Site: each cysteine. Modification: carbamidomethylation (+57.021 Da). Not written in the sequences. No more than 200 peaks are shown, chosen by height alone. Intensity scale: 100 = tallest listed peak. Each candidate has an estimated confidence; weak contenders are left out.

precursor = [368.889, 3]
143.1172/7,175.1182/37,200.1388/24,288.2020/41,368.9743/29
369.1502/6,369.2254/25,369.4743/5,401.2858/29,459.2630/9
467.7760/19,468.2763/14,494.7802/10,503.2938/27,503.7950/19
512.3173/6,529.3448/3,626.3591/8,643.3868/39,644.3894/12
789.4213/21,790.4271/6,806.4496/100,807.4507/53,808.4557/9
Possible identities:
* VAKYNQLLR (0.99)
Modifications: none | Calculated monoisotopic mass: 1103.6451 Da | Cleavages seen: 8 of 8
Annotation: 175.1182 y1, 288.2020 y2, 401.2858 y3, 529.3448 y4, 643.3868 y5, 806.4496 y6, 467.7760 y7^2, 503.2938 y8^2, 512.3173 y4-NH3, 626.3591 y5-NH3, 789.4213 y6-NH3, 459.2630 y7-NH3^2, 494.7802 y8-NH3^2, 143.1172 a2, 200.1388 internal-AK, 468.2763 y7^2 isotope, 503.7950 y8^2 isotope, 644.3894 y5 isotope, 790.4271 y6-NH3 isotope, 807.4507 y6 isotope, 808.4557 y6 2nd isotope

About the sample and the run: Recorded for this sample: organism: Homo sapiens; material: dental calculus (ancient). Digestion: trypsin. Recorded on Q Exactive HF.